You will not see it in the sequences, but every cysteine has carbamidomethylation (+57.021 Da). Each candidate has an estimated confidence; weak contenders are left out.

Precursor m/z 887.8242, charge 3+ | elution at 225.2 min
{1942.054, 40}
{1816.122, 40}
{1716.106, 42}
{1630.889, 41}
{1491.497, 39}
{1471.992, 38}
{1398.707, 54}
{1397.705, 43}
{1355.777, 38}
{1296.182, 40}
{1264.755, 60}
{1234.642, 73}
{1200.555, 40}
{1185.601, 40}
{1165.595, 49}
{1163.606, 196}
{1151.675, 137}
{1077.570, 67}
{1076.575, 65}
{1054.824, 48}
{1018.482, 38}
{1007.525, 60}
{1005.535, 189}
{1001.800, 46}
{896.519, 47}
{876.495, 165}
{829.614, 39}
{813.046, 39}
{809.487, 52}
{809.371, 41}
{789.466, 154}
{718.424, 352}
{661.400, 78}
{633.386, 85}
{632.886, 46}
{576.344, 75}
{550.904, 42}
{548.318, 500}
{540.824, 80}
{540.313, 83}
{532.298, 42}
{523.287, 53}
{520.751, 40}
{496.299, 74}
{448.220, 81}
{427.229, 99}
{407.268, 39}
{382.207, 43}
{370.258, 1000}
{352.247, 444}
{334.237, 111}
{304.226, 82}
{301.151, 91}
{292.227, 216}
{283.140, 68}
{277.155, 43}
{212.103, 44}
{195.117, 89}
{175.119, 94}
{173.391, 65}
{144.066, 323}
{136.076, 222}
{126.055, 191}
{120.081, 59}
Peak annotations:
  136.076 immonium Y
  175.119 y1
  427.229 b5
  523.287 b6-NH3
  540.313 b6
  548.318 y4
  661.400 y5
  718.424 y6
  789.466 y7
  809.487 b9
  876.495 y8
  896.519 b10
  1005.535 y9
  1076.575 y10
  1077.570 y10 isotope
  1151.675 b13
  1163.606 y11
  1234.642 y12
  1264.755 b14
  1397.705 y13
  1398.707 y13 isotope
Peptide: LGANAILGVSLAALYASAESAGLPLYR [near certain, 99%]
Elemental formula: C121H197N31O36
Calculated mass: 2660.4538 Da
Bond coverage: 16 of 26
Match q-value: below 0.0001
Precursor neutral mass: 2660.451 Da

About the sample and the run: Proteins were subjected to digestion with trypsin. These are HCD spectra acquired on Orbitrap Fusion.